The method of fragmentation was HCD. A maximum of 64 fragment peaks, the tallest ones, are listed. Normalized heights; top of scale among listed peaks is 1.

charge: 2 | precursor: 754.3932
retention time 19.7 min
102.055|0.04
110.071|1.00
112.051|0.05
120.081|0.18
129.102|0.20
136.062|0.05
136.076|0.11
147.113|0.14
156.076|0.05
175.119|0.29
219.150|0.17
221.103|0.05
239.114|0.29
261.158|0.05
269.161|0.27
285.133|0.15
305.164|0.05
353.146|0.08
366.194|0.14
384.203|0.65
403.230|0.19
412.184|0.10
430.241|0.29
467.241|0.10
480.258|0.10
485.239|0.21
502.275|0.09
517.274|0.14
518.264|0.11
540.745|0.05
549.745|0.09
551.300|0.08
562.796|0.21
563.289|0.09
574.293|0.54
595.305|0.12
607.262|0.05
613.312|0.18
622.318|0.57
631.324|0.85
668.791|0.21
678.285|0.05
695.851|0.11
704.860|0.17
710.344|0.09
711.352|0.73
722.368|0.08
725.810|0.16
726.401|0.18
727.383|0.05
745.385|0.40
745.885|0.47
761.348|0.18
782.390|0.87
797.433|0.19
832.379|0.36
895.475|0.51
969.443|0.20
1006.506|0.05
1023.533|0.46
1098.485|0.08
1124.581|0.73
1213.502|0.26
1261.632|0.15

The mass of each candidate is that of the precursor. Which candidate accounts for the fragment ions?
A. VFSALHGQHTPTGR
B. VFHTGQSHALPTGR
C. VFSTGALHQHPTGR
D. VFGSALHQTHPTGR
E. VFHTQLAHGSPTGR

Answer: E

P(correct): 99%
Interpreted peaks:
110.07	imm(H)
782.39	y8+
631.32	y12++
1124.58	y11+
711.35	y7+
384.20	b3+
622.32	y12-H2O++
574.29	y6+
895.48	y9+
745.89	precursor-NH3++
1023.53	y10+
745.39	precursor-H2O++
175.12	y1+
239.11	int HT
430.24	y4+
562.80	y11++
797.43	b7+
120.08	imm(F)
613.31	b5+
726.40	b6+
704.86	y13++
219.15	a2+
285.13	int FH
1261.63	y12+
366.19	b3-H2O+
517.27	y5+
595.31	b5-H2O+
695.85	y13-H2O++
467.24	b4-H2O+
480.26	int HTQL
221.10	int HT-H2O
1006.51	y10-NH3+